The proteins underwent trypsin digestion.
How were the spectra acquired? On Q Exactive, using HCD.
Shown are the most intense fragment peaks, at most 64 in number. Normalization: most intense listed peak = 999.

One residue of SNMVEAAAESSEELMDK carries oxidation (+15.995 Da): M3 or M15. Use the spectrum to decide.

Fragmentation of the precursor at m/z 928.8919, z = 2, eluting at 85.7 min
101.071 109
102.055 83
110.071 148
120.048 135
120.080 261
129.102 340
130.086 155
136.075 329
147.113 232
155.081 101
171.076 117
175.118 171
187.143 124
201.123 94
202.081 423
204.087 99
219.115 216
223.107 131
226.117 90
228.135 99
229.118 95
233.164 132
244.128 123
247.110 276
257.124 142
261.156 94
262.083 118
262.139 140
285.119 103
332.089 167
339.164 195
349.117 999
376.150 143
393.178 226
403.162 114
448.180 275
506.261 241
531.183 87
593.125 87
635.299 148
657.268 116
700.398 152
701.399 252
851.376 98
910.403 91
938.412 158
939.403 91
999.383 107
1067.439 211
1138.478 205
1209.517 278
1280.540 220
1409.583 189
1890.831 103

The answer is M3, corresponding to SNM[Oxidation]VEAAAESSEELMDK. The ion evidence from b3 at 349.117, b4 at 448.180 and y11 at 1209.517 matches a modified M3 and not a modification on M15.

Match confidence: 99%
Peak assignments: y1 at 147.113, y2 at 262.139, y3 at 393.178, y4 at 506.261, y5 at 635.299, y7 at 851.376, y8 at 938.412, y9 at 1067.439, y10 at 1138.478, y11 at 1209.517, y12 at 1280.540, y13 at 1409.583, b2 at 202.081, b3 at 349.117, b4 at 448.180, y1-H2O at 129.102, y1-NH3 at 130.086, y2-H2O at 244.128, y3-NH3 at 376.150, b3-CH4SO at 285.119, b3-NH3 at 332.089, internal VE-CO at 201.123, internal M[Oxidation]V-CO at 219.115, internal VE at 229.118, internal M[Oxidation]V at 247.110, internal NM[Oxidation] at 262.083, imm. E at 102.055